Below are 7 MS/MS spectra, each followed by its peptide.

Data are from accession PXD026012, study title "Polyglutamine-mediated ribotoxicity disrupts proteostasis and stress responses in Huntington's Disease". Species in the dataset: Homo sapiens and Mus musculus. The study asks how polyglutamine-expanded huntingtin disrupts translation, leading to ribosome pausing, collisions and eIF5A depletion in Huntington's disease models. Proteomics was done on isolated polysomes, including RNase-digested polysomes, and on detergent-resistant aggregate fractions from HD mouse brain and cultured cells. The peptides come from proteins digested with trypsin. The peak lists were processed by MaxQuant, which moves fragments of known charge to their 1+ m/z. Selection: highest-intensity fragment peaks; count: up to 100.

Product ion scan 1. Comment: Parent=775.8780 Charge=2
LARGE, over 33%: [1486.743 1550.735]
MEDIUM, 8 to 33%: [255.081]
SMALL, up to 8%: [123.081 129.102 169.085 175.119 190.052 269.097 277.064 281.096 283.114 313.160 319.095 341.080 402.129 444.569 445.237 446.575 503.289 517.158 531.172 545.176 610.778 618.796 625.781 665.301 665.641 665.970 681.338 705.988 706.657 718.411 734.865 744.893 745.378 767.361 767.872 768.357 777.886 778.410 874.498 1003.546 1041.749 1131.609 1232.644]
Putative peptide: [+42.0106]-M[+15.9949]ETQEGVSKQSIR - very high, 99%
Mods: acetylation on the N-terminus and oxidation on M1
Bond coverage: 8 of 12
Protein: Methenyltetrahydrofolate synthase domain-containing protein (Mthfsd, Q3URQ7)
Peak identities:
175.119	y1
190.052	b1
319.095	b2
402.129	b3-H2O
503.289	y4
531.172	b4-NH3
681.338	y12^2+
718.411	y6
767.361	parent-NH3^2+
874.498	y8
1003.546	y9
1131.609	y10
1232.644	y11
1550.735	parent

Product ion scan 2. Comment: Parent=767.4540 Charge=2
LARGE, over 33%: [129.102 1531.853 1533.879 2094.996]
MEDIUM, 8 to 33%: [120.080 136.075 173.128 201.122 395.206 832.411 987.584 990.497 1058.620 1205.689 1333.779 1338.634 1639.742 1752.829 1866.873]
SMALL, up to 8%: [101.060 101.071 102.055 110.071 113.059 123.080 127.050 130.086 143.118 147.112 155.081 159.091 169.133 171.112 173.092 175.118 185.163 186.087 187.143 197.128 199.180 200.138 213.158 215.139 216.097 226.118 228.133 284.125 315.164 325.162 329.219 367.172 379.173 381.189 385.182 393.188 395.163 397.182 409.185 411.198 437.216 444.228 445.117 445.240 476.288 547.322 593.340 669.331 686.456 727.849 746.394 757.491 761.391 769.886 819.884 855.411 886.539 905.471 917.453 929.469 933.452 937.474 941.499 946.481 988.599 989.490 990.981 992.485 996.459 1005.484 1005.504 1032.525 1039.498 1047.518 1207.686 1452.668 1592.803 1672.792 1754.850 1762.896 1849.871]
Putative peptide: SLKFATEAAITILR - very high, 99%
Mods: none
Bond coverage: 8 of 13
Peak identities:
102.055	immonium E
120.080	immonium F
173.128	a2
175.118	y1
201.122	b2
329.219	b3
476.288	b4
547.322	b5
686.456	y6
757.491	y7
886.539	y8
987.584	y9
1058.620	y10
1205.689	y11
1333.779	y12

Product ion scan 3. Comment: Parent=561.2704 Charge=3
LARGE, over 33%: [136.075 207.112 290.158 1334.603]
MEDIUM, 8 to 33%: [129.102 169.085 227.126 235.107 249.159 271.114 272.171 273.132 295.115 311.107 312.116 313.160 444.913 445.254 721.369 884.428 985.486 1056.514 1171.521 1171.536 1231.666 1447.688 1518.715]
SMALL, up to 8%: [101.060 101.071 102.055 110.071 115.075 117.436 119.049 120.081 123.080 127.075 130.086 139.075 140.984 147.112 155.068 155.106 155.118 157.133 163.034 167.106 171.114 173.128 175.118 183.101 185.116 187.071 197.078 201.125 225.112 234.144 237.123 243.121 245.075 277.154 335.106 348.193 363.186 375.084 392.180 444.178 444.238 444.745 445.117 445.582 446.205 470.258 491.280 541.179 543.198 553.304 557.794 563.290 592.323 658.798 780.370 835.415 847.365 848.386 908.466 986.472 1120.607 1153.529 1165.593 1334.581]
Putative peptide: YALYDATYETKESK - very high, 99%
Mods: none
Bond coverage: 13 of 13
Peak identities:
102.055	immonium E
129.102	y1-H2O
130.086	y1-NH3
136.075	immonium Y
147.112	y1
187.071	internal DA
207.112	a2
234.144	y2
235.107	b2
249.159	internal LY-CO
277.154	internal LY
348.193	b3
363.186	y3
392.180	internal LYD
491.280	y4
592.323	y5
658.798	y11-H2O^2+
721.369	y6
884.428	y7
985.486	y8
1056.514	y9
1153.529	y10-H2O
1171.536	y10
1334.603	y11
1447.688	y12
1518.715	y13

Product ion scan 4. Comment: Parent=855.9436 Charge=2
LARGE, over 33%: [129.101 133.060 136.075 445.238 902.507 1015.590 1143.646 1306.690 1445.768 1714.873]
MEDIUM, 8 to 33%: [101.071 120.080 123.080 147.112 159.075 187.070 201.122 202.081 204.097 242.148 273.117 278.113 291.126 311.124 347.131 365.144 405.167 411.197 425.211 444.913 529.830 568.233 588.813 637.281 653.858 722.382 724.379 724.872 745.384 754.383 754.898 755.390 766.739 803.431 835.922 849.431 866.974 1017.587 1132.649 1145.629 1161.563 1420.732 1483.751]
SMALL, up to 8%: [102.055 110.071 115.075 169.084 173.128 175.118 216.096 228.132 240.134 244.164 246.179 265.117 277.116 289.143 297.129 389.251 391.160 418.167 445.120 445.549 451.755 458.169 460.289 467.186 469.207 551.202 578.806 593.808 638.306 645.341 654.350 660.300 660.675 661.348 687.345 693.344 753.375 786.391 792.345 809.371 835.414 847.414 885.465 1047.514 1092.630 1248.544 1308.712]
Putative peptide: KLFASQQVLQYNSAN - very high, 99%
Mods: none
Bond coverage: 10 of 14
Protein: Thymidine kinase, cytosolic (Tk1, P04184)
Peak identities:
101.071	immonium Q
120.080	immonium F
133.060	y1
136.075	immonium Y
159.075	internal AS
187.070	y2-NH3
202.081	internal NS
204.097	y2
216.096	internal SQ
228.132	internal QV
242.148	internal LQ
273.117	y3-H2O
278.113	internal YN
291.126	y3
347.131	internal YNS-H2O
365.144	internal YNS
389.251	b3
405.167	y4
451.755	b8^2+
460.289	b4
551.202	y5-NH3
568.233	y5
645.341	b11-NH3^2+
653.858	b11^2+
745.384	b13-H2O^2+
792.345	y7-NH3
803.431	b7
809.371	y7
847.414	parent-NH3^2+
885.465	b8-NH3
902.507	b8
1015.590	b9
1143.646	b10
1306.690	b11
1420.732	b12

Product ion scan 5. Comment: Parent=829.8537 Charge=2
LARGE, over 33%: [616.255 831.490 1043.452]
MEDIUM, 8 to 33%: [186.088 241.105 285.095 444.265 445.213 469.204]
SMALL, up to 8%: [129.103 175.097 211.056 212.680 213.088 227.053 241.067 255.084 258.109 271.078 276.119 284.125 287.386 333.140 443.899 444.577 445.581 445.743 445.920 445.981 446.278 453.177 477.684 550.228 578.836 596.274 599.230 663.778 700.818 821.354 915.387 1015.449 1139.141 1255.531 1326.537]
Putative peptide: GDDQNRQTGAPDAGQE - high, 90%
Mods: none
Bond coverage: 5 of 15
Protein: T-complex protein 1 subunit gamma (Cct3, P80318)
Peak identities:
186.088	internal GQ
213.088	internal PD
258.109	y2-H2O
276.119	y2
284.125	internal APD
333.140	y3
469.204	internal PDAGQ
599.230	y6-NH3
616.255	y6
663.778	b13^2+
821.354	parent-NH3^2+
915.387	b8
1015.449	a10
1043.452	b10
1255.531	b12

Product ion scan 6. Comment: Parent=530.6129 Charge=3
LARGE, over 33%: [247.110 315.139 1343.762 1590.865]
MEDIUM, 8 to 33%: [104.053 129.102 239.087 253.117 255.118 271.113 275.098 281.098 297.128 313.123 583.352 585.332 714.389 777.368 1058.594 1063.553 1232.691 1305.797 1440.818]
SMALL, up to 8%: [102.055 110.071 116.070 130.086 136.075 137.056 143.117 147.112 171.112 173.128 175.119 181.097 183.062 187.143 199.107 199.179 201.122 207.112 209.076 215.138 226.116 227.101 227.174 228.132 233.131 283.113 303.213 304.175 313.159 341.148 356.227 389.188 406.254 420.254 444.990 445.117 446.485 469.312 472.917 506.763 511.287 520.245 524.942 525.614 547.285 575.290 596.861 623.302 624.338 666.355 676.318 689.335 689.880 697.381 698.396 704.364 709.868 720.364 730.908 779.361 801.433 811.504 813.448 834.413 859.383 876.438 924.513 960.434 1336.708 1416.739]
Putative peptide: KGVAINMVTEEDKR - high, 90%
Mods: none
Bond coverage: 9 of 13
Peak identities:
102.055	immonium E
104.053	immonium M
175.119	y1
303.213	y2
356.227	b4
389.188	y6^2+
469.312	b5
524.942	parent-NH3^3+
547.285	y4
583.352	b6
676.318	y5
714.389	b7
777.368	y6
876.438	y7

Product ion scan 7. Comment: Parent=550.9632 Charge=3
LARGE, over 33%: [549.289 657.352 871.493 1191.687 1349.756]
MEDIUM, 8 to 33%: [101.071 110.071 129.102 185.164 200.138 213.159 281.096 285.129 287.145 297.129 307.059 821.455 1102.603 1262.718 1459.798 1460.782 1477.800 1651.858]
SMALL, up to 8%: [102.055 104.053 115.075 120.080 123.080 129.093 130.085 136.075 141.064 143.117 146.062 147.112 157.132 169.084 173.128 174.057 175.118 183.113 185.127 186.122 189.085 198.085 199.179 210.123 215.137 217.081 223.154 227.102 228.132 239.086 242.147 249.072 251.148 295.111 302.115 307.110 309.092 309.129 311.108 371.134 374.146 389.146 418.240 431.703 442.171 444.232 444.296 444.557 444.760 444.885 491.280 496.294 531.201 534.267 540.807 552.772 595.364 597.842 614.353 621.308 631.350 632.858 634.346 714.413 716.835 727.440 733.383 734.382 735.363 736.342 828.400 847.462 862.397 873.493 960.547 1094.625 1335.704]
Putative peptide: [+42.0106]-MQSAPLEQPAKRPR - very high, 99%
Mods: acetylation on the N-terminus
Bond coverage: 7 of 13
Protein: Deoxynucleoside triphosphate triphosphohydrolase SAMHD1 (Samhd1, Q60710)
Peak identities:
101.071	immonium Q
102.055	immonium E
104.053	immonium M
146.062	a1
174.057	b1
175.118	y1
302.115	b2
371.134	b3-H2O
389.146	b3
418.240	y7-NH3^2+
442.171	b4-H2O
491.280	y8^2+
1094.625	y9
1191.687	y10
1262.718	y11
1349.756	y12
1459.798	y13-H2O
1460.782	y13-NH3
1477.800	y13